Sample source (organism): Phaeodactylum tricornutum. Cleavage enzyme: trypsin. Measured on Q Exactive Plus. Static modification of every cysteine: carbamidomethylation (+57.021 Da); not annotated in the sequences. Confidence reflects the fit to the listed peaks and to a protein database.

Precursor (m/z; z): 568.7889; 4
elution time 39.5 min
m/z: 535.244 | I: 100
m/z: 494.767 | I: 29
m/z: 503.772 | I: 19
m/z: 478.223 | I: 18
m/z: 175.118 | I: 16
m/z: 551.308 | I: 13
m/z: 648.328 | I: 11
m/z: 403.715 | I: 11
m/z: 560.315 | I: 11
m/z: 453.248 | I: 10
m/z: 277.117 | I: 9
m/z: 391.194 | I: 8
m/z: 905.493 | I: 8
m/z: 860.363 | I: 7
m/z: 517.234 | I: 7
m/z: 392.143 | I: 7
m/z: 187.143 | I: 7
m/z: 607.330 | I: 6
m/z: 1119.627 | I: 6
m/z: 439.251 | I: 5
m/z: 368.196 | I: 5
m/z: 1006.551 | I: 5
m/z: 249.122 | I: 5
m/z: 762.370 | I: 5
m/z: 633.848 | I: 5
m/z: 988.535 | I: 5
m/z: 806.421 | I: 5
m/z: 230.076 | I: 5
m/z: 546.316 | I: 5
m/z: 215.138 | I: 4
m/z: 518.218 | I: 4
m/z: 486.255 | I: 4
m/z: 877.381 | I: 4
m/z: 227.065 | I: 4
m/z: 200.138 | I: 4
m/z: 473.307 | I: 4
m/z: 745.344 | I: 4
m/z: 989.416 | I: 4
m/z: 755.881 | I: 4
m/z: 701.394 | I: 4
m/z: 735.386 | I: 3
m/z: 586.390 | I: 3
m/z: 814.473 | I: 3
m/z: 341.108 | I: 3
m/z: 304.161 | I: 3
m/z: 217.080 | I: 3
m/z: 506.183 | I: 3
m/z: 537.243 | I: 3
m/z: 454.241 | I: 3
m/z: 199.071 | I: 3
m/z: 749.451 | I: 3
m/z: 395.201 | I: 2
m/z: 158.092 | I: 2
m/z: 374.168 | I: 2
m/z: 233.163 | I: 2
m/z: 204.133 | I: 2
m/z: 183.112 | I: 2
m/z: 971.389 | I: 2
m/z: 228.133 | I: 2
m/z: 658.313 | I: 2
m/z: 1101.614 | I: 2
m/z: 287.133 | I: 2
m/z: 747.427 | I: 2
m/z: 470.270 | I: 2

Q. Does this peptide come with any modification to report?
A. The answer is no.

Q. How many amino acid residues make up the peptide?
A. Peptide length = 20 residues.

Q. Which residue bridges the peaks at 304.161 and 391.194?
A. The residue matching the gap of 87.033 is serine (S), residue mass 87.032.

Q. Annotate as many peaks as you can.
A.
175.118 y1+ +R
304.161 y2+ +E
391.194 y3+ +S
478.223 y4+ +S
535.244 y5+ +G
648.328 y6+ +L
762.370 y7+ +N
470.270 b4+
607.330 b5+ +H
735.386 b6+ +Q
368.196 b6++
806.421 b7+ +A
403.715 b7++
905.493 b8+ +V
453.248 b8++
503.772 b9++ +T
1119.627 b10+ +I
560.315 b10++
633.848 b11++ +F
755.881 b13++ +ED
158.092 y1-NH3+
287.133 y2-NH3+
374.168 y3-NH3+
517.234 y5-H2O+
518.218 y5-NH3+
745.344 y7-NH3+
860.363 y8-NH3+
989.416 y9-NH3+
395.201 b7-NH3++
988.535 b9-H2O+
494.767 b9-H2O++
1101.614 b10-H2O+
551.308 b10-H2O++
187.143 internal TI-CO
199.071 internal SE-H2O
200.138 internal QV-CO
215.138 internal TI
217.080 internal SE
228.133 internal QV
230.076 internal DN
249.122 internal FE-CO
277.117 internal FE
392.143 internal FED
506.183 internal FEDN

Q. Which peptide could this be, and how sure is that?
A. {"KNQVHQAVTIFEDNLGSSER": 0.99}

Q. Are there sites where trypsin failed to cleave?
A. Yes: after K1 (1 in all).